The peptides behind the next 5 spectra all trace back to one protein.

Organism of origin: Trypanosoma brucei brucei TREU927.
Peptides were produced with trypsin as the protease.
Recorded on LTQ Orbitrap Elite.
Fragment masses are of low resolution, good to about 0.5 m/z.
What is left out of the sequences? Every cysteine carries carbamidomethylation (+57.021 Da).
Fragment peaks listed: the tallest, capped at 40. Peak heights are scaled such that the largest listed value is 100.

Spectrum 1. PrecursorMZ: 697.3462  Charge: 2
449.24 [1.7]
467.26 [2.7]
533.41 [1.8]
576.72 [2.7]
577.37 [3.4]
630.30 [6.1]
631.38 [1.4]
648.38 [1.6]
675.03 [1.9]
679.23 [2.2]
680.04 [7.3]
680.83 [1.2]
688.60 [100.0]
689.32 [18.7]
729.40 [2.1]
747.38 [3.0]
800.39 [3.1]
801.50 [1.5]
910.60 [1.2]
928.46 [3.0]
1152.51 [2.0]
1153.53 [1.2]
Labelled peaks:
ion	m/z
y3	467.26
y4	630.30
y5	729.40
y6	800.39
y7	928.46
y9	1152.51
y9 2+	576.72
b5-NH3	577.37
b7-NH3	747.38
p-H2O 2+	688.60
p-NH3 2+	689.32
y4 M+1	631.38
y6 M+1	801.50
y9 M+1	1153.53
Best hit: QLSHQAVYYER - secure

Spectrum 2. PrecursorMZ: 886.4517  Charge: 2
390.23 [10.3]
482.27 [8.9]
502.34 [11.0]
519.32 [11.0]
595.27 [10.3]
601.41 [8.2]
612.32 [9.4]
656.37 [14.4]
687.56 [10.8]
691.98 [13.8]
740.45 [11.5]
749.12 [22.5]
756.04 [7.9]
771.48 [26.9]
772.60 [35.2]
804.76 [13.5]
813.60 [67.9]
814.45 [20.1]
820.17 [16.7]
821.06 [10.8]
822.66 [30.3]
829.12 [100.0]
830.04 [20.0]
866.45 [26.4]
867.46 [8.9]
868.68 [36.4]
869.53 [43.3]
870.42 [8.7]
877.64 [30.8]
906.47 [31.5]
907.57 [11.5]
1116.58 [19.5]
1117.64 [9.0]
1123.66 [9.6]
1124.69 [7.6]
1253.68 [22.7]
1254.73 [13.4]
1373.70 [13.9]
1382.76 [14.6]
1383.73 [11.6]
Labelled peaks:
ion	m/z
y3	390.23
y4	519.32
y5	656.37
y7	866.45
y9	1123.66
y11	1373.70
y11 2+	687.56
y13 2+	772.60
y14 2+	829.12
b8	906.47
b10	1116.58
b11	1253.68
b12	1382.76
b12 2+	691.98
b13 2+	749.12
b14 2+	813.60
b9 2+ or y4-NH3	502.34
p-H2O 2+	877.64
y7 M+1	867.46
b8 M+1	907.57
b10 M+1	1117.64
y9 M+1	1124.69
b11 M+1	1254.73
b12 M+1	1383.73
Best hit: DLGLSYTRPLHENEK - secure

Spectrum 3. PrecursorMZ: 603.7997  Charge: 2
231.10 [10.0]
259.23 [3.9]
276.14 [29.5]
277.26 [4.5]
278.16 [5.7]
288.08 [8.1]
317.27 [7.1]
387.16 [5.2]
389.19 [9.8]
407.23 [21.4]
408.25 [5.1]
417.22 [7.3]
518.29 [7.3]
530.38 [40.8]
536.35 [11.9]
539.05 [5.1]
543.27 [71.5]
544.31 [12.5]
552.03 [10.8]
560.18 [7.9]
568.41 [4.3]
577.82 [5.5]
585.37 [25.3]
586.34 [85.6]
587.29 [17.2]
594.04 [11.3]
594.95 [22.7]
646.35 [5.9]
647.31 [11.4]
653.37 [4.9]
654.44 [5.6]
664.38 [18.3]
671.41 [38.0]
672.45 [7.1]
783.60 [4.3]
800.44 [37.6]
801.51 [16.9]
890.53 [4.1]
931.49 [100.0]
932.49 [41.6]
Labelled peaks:
ion	m/z
y3	317.27
y5	543.27
y6	671.41
y7	800.44
y8	931.49
y9 2+	530.38
b2	276.14
b3	407.23
b4	536.35
b5	664.38
b7	890.53
y6-H2O	653.37
y6-NH3	654.44
b2-NH3	259.23
b3-H2O	389.19
b4-H2O	518.29
b5-H2O	646.35
b5-NH3	647.31
p-H2O 2+	594.95
b3 M+1	408.25
y5 M+1	544.31
y6 M+1	672.45
y7 M+1	801.51
y8 M+1	932.49
Best hit: FKMEQPEAAR - secure

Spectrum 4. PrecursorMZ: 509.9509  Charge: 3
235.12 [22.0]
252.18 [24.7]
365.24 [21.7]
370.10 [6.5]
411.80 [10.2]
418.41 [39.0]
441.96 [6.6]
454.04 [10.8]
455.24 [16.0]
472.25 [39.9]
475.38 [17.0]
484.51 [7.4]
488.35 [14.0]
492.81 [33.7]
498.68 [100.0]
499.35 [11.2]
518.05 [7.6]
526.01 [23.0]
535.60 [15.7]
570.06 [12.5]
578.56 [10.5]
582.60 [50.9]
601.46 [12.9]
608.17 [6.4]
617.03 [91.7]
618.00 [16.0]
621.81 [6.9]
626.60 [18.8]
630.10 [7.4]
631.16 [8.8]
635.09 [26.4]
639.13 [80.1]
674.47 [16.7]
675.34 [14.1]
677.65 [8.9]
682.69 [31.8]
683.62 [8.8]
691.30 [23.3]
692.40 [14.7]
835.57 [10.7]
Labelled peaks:
ion	m/z
y5	601.46
y6 2+	370.10
y7	835.57
y7 2+	418.41
y8 2+	475.38
y9 2+	526.01
y10 2+	582.60
y11 2+	639.13
y12 3+	472.25
b2	252.18
b3	365.24
b10 2+	578.56
b11 2+	635.09
b12 2+	691.30
y11-H2O 2+	630.10
b2-NH3	235.12
b12-H2O 2+	682.69
Best hit: NHLLTNPHNNIIK - secure

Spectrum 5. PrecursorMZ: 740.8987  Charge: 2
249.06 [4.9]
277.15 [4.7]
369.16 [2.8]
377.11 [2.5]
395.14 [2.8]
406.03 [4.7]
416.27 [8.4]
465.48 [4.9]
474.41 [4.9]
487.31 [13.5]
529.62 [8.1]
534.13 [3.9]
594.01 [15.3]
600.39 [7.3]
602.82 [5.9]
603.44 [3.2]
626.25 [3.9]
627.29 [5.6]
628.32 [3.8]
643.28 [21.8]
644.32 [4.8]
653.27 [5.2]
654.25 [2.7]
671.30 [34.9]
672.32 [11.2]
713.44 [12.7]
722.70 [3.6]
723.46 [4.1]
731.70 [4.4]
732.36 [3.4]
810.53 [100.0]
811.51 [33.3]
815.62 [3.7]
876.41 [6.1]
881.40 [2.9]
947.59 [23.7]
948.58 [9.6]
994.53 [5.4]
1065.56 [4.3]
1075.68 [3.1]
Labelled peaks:
ion	m/z
y4	416.27
y5	487.31
y6	600.39
y7	713.44
y8	810.53
y9	947.59
y9 2+	474.41
y10	1075.68
y11 2+	602.82
b2	277.15
b4	534.13
b5	671.30
b7	881.40
b8	994.53
b9	1065.56
y11-H2O 2+	594.01
b5-H2O	653.27
a2	249.06
a5	643.28
b5 M+1	672.32
y8 M+1	811.51
y9 M+1	948.58
Best hit: FEEQHPLLAGALR - secure

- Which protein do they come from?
  Uncharacterized protein (TB927.1.1200, Q4GZ99).

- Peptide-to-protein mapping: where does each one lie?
  FEEQHPLLAGALR (132-144), NHLLTNPHNNIIK (237-249), DLGLSYTRPLHENEK (340-354), QLSHQAVYYER (356-366), FKMEQPEAAR (370-379).

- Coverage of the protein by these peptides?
  62 of 429 residues covered (14%).